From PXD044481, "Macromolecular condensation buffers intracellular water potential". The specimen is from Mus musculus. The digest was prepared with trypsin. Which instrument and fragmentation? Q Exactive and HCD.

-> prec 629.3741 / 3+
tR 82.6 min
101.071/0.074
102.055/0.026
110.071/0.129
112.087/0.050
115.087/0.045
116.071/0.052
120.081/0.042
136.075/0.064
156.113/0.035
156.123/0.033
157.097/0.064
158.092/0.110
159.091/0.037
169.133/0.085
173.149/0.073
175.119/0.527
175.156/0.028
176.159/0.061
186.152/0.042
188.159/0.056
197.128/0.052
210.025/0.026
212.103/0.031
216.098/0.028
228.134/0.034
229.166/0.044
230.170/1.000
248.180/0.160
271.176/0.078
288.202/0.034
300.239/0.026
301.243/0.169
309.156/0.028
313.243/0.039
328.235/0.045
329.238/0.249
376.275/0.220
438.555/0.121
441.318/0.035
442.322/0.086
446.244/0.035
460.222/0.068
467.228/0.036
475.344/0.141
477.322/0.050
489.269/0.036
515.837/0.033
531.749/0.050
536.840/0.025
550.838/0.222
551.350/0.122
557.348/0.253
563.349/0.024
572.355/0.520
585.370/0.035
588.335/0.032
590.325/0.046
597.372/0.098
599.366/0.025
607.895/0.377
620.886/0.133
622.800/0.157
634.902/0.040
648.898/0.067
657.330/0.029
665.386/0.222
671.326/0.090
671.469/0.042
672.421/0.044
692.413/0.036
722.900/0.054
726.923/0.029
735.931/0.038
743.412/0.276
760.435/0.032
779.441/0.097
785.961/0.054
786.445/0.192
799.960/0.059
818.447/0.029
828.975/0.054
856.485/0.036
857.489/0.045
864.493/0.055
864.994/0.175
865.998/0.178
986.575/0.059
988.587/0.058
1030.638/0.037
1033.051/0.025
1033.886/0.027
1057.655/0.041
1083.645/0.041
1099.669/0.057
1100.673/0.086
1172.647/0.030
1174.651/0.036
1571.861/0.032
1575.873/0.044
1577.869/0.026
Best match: [TMT6plex]-VIDADK[TMT6plex]PVSSQLR (firm, 99%)
Theoretical neutral mass: 1885.1039 Da; Precursor mass error: -1.8 ppm; Matched intensity: 51%; Bond coverage: 11 of 12; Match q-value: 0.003; From protein: Cytoplasmic dynein 1 heavy chain 1 (Dync1h1, Q9JHU4); Protein's organism: Mus musculus; Precursor neutral mass: 1885.100 Da; Specificity: one end was not made by the enzyme; Residues whose order the peaks leave open: A4-D5
Annotation: 175.119 (y1), 288.202 (y2), 590.325 (y5), 786.445 (y7), 572.355 (y8^2+), 665.386 (y10^2+), 722.900 (y11^2+), 779.441 (y12^2+), 329.238 (b1), 442.322 (b2), 557.348 (b3), 743.412 (b5), 1100.673 (b6), 550.838 (b6^2+), 599.366 (b7^2+), 648.898 (b8^2+), 692.413 (b9^2+), 735.931 (b10^2+), 799.960 (b11^2+), 158.092 (y1-NH3), 271.176 (y2-NH3), 563.349 (y8-H2O^2+), 1083.645 (b6-NH3), 726.923 (b10-H2O^2+), 301.243 (a1), 101.071 (immonium Q), 112.087 (immonium R-NH3), 230.170 (cleaved tag)